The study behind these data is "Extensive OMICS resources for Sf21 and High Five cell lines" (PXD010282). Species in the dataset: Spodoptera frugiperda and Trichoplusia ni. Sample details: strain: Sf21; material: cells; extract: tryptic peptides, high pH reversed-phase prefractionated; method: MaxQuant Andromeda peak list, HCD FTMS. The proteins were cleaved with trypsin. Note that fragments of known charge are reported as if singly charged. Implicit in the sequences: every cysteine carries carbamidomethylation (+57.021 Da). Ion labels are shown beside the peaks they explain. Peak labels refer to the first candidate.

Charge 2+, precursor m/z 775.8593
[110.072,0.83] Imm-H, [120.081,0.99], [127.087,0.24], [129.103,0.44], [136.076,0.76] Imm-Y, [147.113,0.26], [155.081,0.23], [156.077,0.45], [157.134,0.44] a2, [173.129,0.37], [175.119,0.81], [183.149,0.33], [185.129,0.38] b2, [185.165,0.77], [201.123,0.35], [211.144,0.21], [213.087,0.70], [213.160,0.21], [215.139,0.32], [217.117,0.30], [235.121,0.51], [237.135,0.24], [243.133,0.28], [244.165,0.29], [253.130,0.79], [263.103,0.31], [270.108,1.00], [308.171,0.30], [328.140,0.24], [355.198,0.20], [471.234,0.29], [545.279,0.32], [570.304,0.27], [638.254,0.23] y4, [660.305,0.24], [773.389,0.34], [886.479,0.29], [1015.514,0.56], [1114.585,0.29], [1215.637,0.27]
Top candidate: LAGPDLSSATHW(+3.99)EY - 35%